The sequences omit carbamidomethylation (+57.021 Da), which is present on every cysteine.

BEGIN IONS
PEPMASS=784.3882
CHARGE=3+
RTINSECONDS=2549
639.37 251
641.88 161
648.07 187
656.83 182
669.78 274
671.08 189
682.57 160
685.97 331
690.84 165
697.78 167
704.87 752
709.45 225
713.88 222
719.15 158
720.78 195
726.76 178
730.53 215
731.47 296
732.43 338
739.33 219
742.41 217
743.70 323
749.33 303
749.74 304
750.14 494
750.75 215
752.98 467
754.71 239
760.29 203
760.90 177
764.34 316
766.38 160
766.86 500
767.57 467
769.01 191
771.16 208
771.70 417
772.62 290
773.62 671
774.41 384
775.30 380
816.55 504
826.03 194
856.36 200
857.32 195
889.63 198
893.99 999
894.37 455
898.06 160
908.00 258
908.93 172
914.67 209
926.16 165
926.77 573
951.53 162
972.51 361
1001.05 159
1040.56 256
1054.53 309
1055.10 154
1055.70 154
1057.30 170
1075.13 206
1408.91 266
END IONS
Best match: [Gln->pyro-Glu]-QQQSSVMLSHGGNASLSVNQAPK
Assignment confidence: strong, 90%
Mods: cyclisation to pyroglutamate on the N-terminus | Formula: C97H159N31O35S | Precursor mass error: +3.9 ppm | Explained intensity: 15% | Backbone bonds with an ion: 7 of 22 | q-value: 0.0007 | Precursor neutral mass: 2350.143 Da
Fragment ions:
| m/z | ion |
|---|---|
| 704.87 | b14(2+) or y21(3+) |
| 972.51 | b9 |
| 743.70 | y7 |
| 1054.53 | b21(2+) |
| 669.78 | b13(2+) |
| 1408.91 | b14 |
| 856.36 | y17(2+) |
| 690.84 | y14(2+) |
| 898.06 | b18(2+) |

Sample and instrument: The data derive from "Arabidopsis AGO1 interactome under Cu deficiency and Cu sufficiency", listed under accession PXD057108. In terms of species, the sample is from Arabidopsis thaliana. Recorded for this sample: strain: Col-0; material: seedlings; time: 12 days growth; extract: Strep-Tactin affinity purification of TST-AGO1 complexes. enzyme=trypsin. These are CID spectra acquired on Orbitrap Fusion. The fragment scans are low resolution (about ±0.5 m/z).